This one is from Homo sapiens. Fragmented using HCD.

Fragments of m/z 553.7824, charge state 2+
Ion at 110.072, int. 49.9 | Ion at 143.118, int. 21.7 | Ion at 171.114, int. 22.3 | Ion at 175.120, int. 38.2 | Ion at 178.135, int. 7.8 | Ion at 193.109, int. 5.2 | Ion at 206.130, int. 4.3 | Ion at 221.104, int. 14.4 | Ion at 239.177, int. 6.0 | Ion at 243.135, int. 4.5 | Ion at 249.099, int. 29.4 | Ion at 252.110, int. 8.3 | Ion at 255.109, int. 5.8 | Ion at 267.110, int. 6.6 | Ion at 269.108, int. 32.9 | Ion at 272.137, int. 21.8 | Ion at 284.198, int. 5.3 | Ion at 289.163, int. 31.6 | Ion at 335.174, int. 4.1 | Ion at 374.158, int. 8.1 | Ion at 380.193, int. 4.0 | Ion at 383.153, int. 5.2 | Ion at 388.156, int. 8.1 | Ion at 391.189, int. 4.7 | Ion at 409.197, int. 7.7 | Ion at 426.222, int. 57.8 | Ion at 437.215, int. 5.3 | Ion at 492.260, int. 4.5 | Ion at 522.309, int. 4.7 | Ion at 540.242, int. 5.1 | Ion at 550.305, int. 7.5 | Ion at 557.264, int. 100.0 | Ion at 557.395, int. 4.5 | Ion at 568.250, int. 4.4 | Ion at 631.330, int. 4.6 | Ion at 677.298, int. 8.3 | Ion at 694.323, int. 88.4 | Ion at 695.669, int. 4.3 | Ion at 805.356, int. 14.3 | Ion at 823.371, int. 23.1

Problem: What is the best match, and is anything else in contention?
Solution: LGLEHMHNR (0.99)

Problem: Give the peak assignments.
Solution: {"110.072": "imm H", "143.118": "a2+", "171.114": "b2+", "175.120": "y1+", "243.135": "int. LE", "249.099": "int. EH-H2O", "252.110": "int. HN", "267.110": "int. EH", "269.108": "int. HM", "272.137": "y2-NH3+", "284.198": "b3+", "289.163": "y2+", "380.193": "int. LEH", "383.153": "int. MHN", "409.197": "y3-NH3+", "426.222": "y3+", "437.215": "int. GLEH", "522.309": "a5+", "540.242": "y4-NH3+", "550.305": "b5+", "557.264": "y4+", "677.298": "y5-NH3+", "694.323": "y5+", "805.356": "y6-H2O+", "823.371": "y6+"}

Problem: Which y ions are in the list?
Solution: y1, y2, y3, y4, y5 and y6.

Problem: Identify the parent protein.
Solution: Beta-adrenergic receptor kinase 1 (GRK2, P25098), residues 303 to 311; number of other genes with the same peptide: 1.